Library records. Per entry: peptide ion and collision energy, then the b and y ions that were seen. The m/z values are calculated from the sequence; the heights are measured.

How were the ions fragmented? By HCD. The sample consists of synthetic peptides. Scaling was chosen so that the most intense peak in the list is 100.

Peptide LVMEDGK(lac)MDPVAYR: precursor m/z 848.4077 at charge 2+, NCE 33
175.119  57 = y1
213.160  33 = b2
338.182  12 = y2
344.200  2 = b3
409.219  14 = y3
473.243  1 = b4
508.288  1 = y4
588.270  2 = b5
605.341  100 = y5
720.367  13 = y6
851.408  19 = y7
1051.524  3 = y8
1108.546  15 = y9
1223.573  12 = y10
1352.615  6 = y11

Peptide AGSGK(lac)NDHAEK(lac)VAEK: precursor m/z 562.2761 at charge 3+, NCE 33
129.066  37 = b2
147.113  35 = y1
216.098  10 = b3
273.119  1 = b4
276.155  22 = y2
323.692  1 = y5^2
347.193  43 = y3
423.732  2 = y7^2
446.261  18 = y4
492.261  17 = y8^2
549.775  11 = y9^2
606.796  49 = y10^2
620.284  2 = b11^2
646.377  19 = y5
669.818  1 = b12^2
706.854  45 = y11^2
735.365  100 = y12^2
775.420  21 = y6
778.881  69 = y13^2
807.392  71 = y14^2
839.364  3 = b8
846.457  37 = y7
910.401  2 = b9
983.516  18 = y8
1039.444  2 = b10
1098.543  11 = y9
1212.585  16 = y10
1239.560  1 = b11
1338.628  4 = b12

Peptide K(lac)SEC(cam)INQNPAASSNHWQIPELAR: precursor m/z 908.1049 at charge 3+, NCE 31
175.119  28 = y1
246.156  1 = y2
288.155  46 = b2
345.660  1 = b5^2
359.240  8 = y3
402.681  5 = b6^2
417.198  40 = b3
466.711  5 = b7^2
488.283  2 = y4
523.732  1 = b8^2
575.312  3 = y9^2
585.336  86 = y5
632.333  5 = y10^2
675.849  1 = y11^2
698.420  15 = y6
719.365  8 = y12^2
754.884  9 = y13^2
790.402  8 = y14^2
826.478  22 = y7
838.929  100 = y15^2
895.950  16 = y16^2
948.918  1 = b16^2
959.980  4 = y17^2
1012.557  27 = y8
1017.001  39 = y18^2
1149.616  8 = y9
1239.079  2 = b21^2
1274.598  1 = b22^2
1350.691  11 = y11
1437.723  11 = y12
1508.760  6 = y13
1573.691  1 = b14
1579.798  2 = y14
1676.850  13 = y15
1710.750  1 = b15
1790.893  4 = y16
1918.952  1 = y17

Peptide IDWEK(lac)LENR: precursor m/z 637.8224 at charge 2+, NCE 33
175.119  17 = y1
229.118  20 = b2
289.162  34 = y2
366.206  2 = y5^2
415.198  8 = b3
418.204  32 = y3
430.727  2 = y6^2
523.767  7 = y7^2
531.289  60 = y4
544.240  6 = b4
731.405  100 = y5
744.356  2 = b5
860.447  100 = y6
1046.526  70 = y7
1161.553  75 = y8

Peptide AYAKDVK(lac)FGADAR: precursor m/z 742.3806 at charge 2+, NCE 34
175.119  24 = y1
235.108  14 = b2
246.156  100 = y2
361.183  10 = y3
432.220  4 = y4
468.251  2 = y8^2
489.242  45 = y5
562.293  3 = b10^2
636.310  73 = y6
836.426  90 = y7
935.495  56 = y8
1050.521  98 = y9
1052.541  16 = b9

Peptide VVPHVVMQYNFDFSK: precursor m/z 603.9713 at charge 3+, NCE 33
147.113  52 = y1
199.144  44 = b2
234.145  45 = y2
381.213  54 = y3
433.256  100 = b4
496.240  55 = y4
532.324  52 = b5
631.393  45 = b6
643.309  56 = y5
757.352  70 = y6
762.433  24 = b7
890.492  10 = b8
920.415  65 = y7
1053.555  11 = b9
1179.514  17 = y9
1278.582  34 = y10
1377.651  21 = y11

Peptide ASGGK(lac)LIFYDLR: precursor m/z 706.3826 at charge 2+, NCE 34
159.076  6 = b2
175.119  20 = y1
216.098  1 = b3
273.119  4 = b4
288.203  96 = y2
403.230  14 = y3
470.269  3 = y7^2
473.235  16 = b5
566.293  19 = y4
570.327  1 = y8^2
586.320  10 = b6
699.404  1 = b7
713.362  86 = y5
826.446  95 = y6
846.472  1 = b8
939.530  100 = y7
1139.646  11 = y8
1196.667  9 = y9
1253.689  16 = y10
1340.721  2 = y11

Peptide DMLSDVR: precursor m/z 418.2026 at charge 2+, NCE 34
175.119  29 = y1
247.075  12 = b2
274.187  100 = y2
389.214  6 = y3
476.246  23 = y4
589.330  39 = y5

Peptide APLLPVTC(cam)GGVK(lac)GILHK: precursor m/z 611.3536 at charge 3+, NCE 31
147.113  73 = y1
169.097  78 = b2
282.181  100 = b3
284.172  36 = y2
384.242  7 = y6^2
395.265  31 = b4
397.256  36 = y3
433.777  8 = y7^2
462.287  1 = y8^2
490.798  9 = y9^2
510.340  4 = y4
567.361  7 = y5
591.386  12 = b6
661.860  4 = b13^2
767.477  22 = y6
775.940  2 = y14^2
852.465  8 = b8
923.567  7 = y8
980.589  29 = y9

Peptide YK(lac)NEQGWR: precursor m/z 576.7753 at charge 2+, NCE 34
175.119  23 = y1
361.198  4 = y2
364.187  15 = b2
418.220  14 = y3
478.230  3 = b3
495.244  3 = y7^2
546.278  16 = y4
607.272  1 = b4
675.321  16 = y5
789.364  100 = y6
989.480  23 = y7